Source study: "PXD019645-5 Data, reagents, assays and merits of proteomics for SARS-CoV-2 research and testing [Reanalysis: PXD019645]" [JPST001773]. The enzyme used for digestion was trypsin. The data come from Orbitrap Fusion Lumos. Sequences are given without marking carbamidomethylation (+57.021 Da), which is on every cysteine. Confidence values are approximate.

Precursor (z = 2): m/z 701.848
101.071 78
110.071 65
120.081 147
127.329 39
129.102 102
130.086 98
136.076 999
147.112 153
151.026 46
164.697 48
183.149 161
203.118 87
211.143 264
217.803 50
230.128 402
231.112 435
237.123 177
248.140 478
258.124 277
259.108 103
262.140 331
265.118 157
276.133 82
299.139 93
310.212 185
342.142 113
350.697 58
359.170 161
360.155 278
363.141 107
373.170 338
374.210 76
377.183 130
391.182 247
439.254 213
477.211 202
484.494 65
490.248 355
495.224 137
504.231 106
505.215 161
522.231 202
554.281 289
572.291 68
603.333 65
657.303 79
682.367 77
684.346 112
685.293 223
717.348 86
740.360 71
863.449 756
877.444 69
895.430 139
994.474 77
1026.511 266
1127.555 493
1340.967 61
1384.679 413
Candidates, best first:
#1 QFTYYPLVEDK	0.99
Modifications: none; Molecular formula: C67H95N13O20; Calculated monoisotopic mass: 1401.6816 Da; Share of listed intensity explained: 72%; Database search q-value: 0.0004; Precursor neutral mass: 1401.681 Da; Order not shown by the fragments: Q1-F2
Annotation: {"101.071": "a1", "120.081": "imm(F)", "129.102": "y1-H2O", "130.086": "y1-NH3", "136.076": "imm(Y)", "147.112": "y1", "183.149": "internal PL-CO", "211.143": "internal PL", "237.123": "internal TY-CO", "248.140": "a2", "258.124": "b2-H2O", "259.108": "b2-NH3", "262.140": "y2", "265.118": "internal TY", "276.133": "b2", "310.212": "internal PLV", "350.697": "y6²⁺", "359.170": "b3-H2O", "360.155": "b3-NH3", "373.170": "y3-H2O", "374.210": "internal YPL", "377.183": "b3", "391.182": "y3", "439.254": "internal PLVE", "490.248": "y4", "522.231": "b4-H2O", "554.281": "internal PLVED", "603.333": "y5", "682.367": "y6-H2O", "685.293": "b5-H2O", "863.449": "y7", "895.430": "b7-H2O", "1026.511": "y8", "1127.555": "y9"}